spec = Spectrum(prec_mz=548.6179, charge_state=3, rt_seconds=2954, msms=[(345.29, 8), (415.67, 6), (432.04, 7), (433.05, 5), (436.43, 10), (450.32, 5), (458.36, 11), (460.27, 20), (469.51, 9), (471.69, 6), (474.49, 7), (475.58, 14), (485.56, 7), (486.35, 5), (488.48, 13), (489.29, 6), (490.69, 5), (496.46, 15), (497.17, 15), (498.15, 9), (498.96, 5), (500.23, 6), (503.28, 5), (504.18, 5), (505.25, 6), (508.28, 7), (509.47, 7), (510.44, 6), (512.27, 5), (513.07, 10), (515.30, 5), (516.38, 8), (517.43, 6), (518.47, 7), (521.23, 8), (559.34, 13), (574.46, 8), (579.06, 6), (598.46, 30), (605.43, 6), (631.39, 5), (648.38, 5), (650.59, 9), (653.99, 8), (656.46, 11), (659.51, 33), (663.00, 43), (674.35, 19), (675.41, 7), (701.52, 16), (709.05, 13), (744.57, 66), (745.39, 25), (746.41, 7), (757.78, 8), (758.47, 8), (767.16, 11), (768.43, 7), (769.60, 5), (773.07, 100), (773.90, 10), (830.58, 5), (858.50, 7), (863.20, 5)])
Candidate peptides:
1. VGYELSHIADVDVAR (0.99)
Modified residues: none
Share of listed intensity explained: 43%
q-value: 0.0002
From protein: oxoglutarate dehydrogenase (succinyl-transferring) (TCDM_02290, V5BWU3)
Location: 213-227
Taxon: Trypanosoma cruzi
Stretches of unproven order: L5-H7, V13-R15
Fragment matches: 345.29 (y3) | 450.32 (b8²⁺) | 460.27 (y4) | 559.34 (y5) | 598.46 (y11²⁺) | 650.59 (b12²⁺) | 663.00 (y12²⁺) | 674.35 (y6) | 675.41 (y6 13C) | 744.57 (y13²⁺) | 768.43 (b7-H2O) | 773.07 (y14²⁺) | 858.50 (y8)

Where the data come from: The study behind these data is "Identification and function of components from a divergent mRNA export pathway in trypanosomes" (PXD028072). Taxonomy: Trypanosoma cruzi Dm28c. Protease for the digest: trypsin. Instrument for these spectra: LTQ Orbitrap XL ETD. Fragments were measured at unit resolution, so match them within 0.5 m/z.